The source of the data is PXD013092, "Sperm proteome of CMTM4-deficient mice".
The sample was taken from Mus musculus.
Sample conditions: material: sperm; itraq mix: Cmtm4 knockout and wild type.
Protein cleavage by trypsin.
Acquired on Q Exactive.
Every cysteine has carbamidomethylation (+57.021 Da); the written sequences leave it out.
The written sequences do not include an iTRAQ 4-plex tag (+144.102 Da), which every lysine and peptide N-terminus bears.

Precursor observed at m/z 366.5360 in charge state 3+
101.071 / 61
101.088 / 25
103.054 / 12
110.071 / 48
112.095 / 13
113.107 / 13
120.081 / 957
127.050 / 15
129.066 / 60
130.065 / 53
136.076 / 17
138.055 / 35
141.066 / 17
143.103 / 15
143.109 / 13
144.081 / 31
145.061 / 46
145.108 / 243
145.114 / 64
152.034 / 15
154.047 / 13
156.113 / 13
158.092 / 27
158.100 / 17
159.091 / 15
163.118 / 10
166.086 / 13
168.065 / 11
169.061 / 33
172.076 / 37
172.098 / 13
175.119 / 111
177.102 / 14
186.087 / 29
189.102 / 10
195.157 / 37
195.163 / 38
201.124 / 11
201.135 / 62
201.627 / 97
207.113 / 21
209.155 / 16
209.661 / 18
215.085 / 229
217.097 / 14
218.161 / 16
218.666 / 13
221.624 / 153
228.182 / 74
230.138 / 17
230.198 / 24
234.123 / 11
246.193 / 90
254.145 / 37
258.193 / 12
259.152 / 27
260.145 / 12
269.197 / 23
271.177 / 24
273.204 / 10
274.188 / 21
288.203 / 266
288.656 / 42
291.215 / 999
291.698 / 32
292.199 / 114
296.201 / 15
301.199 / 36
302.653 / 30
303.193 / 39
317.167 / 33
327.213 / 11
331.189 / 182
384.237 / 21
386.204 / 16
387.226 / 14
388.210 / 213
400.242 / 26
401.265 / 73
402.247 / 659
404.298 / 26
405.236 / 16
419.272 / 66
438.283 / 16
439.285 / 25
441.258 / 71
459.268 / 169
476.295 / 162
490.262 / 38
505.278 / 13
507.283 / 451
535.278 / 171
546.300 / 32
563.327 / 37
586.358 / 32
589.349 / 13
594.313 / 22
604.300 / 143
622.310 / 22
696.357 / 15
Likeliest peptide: WGFSGQK
Confidence: almost certain, 99%
PTMs: only the fixed ones; Formula: C46[13C]6H76N12[15N]2O12; Calculated monoisotopic mass: 1096.5909 Da; Error: -4.3 ppm; Bond coverage: 6 of 6; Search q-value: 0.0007; Precursor neutral mass: 1096.586 Da; Order taken from the database: none
Peak annotations: immonium Q (101.071) | immonium F (120.081) | internal-SG-H2O (127.050) | internal-SG (145.061) | tag ion (145.108) | internal-GQ-CO (158.092) | immonium W (159.091) | internal-GQ (186.087) | y2-NH3(2+) (201.627) | y3-NH3(2+) (230.138) | y1-H2O (273.204) | y1-NH3 (274.188) | y1 (291.215) | a1 (303.193) | b1 (331.189) | b2 (388.210) | y2-H2O (401.265) | y2-NH3 (402.247) | y2 (419.272) | y3-NH3 (459.268) | y3 (476.295) | a3 (507.283) | b3 (535.278) | y4-NH3 (546.300) | y4 (563.327) | a4 (594.313) | b4-H2O (604.300) | b4 (622.310)